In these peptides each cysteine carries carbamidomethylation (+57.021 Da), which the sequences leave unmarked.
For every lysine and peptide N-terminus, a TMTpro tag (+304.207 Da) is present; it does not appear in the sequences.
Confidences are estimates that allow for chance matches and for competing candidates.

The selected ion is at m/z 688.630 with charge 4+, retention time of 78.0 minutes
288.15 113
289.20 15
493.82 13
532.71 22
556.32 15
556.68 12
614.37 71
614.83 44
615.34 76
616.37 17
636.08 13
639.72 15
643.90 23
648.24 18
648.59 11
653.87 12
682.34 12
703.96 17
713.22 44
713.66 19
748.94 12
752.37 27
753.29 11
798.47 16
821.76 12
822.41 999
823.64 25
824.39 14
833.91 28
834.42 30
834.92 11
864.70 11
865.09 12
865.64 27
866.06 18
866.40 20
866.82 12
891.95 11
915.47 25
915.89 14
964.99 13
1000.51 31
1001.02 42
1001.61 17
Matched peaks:
288.15: y2 +IR
615.34: y5 +PDD
752.37: y6 +H
614.37: b5²⁺
833.91: b10²⁺
915.47: b11²⁺ +Y
1001.02: b13²⁺ +VA
822.41: b17³⁺
616.37: y5 M+1
753.29: y6 M+1
Possible peptides:
- FDDLKPTAVAYVAHPDDIR, probability 0.99
Formula: C113[13C]14H197N27[15N]4O36
Monoisotopic mass: 2750.4889 Da
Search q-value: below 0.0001
Source protein: FAD-linked oxidoreductase family (KY5_3818, A0A291QBF2)
Residues: 91-109
Protein's organism: Streptomyces formicae
Measured neutral mass: 2750.491 Da
Residues the ladder does not order: F1-K5, P6-A10, V12-A13, P15-D17, I18-R19

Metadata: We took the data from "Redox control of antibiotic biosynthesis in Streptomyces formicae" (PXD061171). The sample analysed here came from Streptomyces formicae. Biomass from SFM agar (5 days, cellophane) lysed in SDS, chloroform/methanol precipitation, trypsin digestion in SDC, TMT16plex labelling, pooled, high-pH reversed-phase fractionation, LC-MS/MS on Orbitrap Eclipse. Conditions of this sample: material: whole-cell biomass; medium: SFM agar; time: 5 days growth. Proteins were subjected to digestion with trypsin. Acquisition details: instrument Orbitrap Eclipse, fragmentation CID. MS2 resolution: low (0.5 m/z tolerance).